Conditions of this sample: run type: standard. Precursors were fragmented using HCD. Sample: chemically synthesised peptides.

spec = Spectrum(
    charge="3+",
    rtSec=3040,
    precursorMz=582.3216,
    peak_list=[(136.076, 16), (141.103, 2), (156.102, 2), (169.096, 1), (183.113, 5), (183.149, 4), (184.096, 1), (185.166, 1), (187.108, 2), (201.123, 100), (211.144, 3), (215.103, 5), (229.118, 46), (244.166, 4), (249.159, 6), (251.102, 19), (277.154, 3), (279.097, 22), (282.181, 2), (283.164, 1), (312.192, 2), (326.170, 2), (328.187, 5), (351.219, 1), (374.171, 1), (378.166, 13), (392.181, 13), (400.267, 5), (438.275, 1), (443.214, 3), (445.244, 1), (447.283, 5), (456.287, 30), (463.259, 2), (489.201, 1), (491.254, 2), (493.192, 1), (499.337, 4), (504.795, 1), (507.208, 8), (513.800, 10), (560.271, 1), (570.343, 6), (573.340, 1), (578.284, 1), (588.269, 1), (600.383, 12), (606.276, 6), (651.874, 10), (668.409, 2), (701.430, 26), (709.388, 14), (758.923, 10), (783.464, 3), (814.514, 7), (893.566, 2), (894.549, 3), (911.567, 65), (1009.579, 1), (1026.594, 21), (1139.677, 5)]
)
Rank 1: DLVDYLDPLTTVRPK
Certainty: confident
Modifications: none
Calculated monoisotopic mass: 1743.9407 Da
Error: +1.3 ppm
Bond coverage: 12 of 14
Measured neutral mass: 1743.943 Da
Order not fixed by the main ion series: D1-L2, P14-K15
Peak labels: 244.166 is y2, 400.267 is y3, 499.337 is y4, 600.383 is y5, 701.430 is y6, 351.219 is y6++, 814.514 is y7, 911.567 is y8, 456.287 is y8++, 1026.594 is y9, 513.800 is y9++, 1139.677 is y10, 570.343 is y10++, 651.874 is y11++, 709.388 is y12++, 758.923 is y13++, 229.118 is b2, 328.187 is b3, 443.214 is b4, 606.276 is b5, 447.283 is y8-H2O++, 504.795 is y9-H2O++, 588.269 is b5-H2O, 201.123 is a2, 578.284 is a5, 183.149 is int. PL-CO, 187.108 is int. VD-CO, 211.144 is int. PL, 215.103 is int. VD, 249.159 is int. YL-CO, 251.102 is int. DY-CO, 277.154 is int. YL, 279.097 is int. DY, 312.192 is int. PLT, 326.170 is int. LDP, 378.166 is int. VDY, 392.181 is int. DYL, 507.208 is int. DYLD, 668.409 is int. PLTTVR, 136.076 is immonium Y